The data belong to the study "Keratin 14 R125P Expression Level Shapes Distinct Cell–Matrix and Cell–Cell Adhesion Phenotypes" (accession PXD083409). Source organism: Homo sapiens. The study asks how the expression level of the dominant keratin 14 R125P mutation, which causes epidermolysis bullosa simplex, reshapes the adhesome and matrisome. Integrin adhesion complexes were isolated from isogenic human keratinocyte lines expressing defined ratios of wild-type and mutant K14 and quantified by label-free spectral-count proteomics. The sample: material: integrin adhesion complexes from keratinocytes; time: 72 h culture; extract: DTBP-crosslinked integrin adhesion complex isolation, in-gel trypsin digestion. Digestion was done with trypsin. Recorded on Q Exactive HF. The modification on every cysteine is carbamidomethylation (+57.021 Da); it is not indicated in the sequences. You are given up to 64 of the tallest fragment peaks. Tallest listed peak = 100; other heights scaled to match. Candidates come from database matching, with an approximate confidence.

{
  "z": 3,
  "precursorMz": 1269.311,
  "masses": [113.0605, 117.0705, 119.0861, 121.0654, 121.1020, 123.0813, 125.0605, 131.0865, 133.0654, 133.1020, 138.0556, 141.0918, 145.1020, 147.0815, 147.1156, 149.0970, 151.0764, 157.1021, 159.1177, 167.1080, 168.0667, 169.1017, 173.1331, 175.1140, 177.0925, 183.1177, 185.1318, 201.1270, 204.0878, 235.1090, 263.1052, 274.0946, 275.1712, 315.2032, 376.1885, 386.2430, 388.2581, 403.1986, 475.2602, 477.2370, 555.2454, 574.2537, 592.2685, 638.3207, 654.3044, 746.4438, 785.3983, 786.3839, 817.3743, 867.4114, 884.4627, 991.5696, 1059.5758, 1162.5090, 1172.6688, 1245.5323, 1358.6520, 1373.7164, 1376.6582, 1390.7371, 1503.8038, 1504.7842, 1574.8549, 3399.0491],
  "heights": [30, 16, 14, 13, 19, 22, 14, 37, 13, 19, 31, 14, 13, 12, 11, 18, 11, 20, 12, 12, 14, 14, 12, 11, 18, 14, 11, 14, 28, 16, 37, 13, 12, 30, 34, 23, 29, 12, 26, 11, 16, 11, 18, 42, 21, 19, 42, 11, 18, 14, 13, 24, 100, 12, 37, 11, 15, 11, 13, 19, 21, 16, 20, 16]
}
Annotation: [(147.1156, "y1"), (275.1712, "y2"), (388.2581, "y3"), (746.4438, "y7"), (1059.5758, "y10"), (1172.6688, "y11"), (1390.7371, "y12"), (1503.8038, "y13"), (1574.8549, "y14"), (263.1052, "b2"), (376.1885, "b3"), (477.2370, "b4"), (592.2685, "b5"), (1162.5090, "b11"), (1376.6582, "b13"), (1373.7164, "y12-NH3"), (574.2537, "b5-H2O"), (1245.5323, "b12-H2O"), (235.1090, "a2"), (403.1986, "internal-ALW(diox)")]
Peptide call: DFLTDPDTDAATIQEVSEAVLALW(diox)LPTDSATVLQK (prob. 0.40)
Precursor neutral mass: 3804.911 Da